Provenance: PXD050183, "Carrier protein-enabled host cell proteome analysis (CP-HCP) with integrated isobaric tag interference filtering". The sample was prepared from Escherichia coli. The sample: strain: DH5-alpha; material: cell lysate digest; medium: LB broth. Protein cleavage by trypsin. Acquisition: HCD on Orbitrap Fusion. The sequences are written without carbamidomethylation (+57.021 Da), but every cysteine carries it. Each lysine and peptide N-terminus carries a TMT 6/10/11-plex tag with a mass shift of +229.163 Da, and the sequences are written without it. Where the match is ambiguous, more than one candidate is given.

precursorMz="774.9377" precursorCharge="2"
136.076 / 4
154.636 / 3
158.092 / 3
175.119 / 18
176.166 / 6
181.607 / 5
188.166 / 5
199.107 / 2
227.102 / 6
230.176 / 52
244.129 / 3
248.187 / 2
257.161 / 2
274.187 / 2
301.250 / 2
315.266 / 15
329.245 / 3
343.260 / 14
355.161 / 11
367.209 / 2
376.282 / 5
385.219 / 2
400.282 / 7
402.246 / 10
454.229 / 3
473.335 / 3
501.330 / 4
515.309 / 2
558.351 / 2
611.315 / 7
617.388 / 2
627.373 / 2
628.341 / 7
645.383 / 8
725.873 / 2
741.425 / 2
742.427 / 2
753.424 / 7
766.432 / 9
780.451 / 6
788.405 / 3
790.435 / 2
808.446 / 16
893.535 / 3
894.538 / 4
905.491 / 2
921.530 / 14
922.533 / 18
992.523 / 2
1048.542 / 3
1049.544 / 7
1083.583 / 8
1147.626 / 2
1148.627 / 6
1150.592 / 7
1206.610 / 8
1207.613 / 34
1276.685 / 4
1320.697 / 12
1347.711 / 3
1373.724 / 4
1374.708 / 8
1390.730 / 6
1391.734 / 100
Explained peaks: 175.119 [y1], 274.187 [y2], 402.246 [y3], 628.341 [y5], 741.425 [y6], 1048.542 [y9], 1206.610 [y11], 343.260 [b1], 400.282 [b2], 501.330 [b3], 558.351 [b4], 645.383 [b5], 808.446 [b6], 921.530 [b7], 1147.626 [b9], 158.092 [y1-NH3], 257.161 [y2-NH3], 385.219 [y3-NH3], 611.315 [y5-NH3], 627.373 [b5-H2O], 790.435 [b6-H2O], 315.266 [a1], 473.335 [a3], 617.388 [a5], 780.451 [a6], 893.535 [a7], 766.432 [precursor-NH3 2+], 355.161 [internal PEQ], 454.229 [internal PEQV], 136.076 [imm Y]
ID: IGTGSYLPEQVR (confidence 0.99)
Mods: only the fixed ones
Elemental formula: C66[13C]4H114N17[15N]O21
Precursor error: +6.3 ppm
Explained intensity: 36%
Bonds covered: 10 of 11
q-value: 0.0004
Cleavage: one end was not made by the enzyme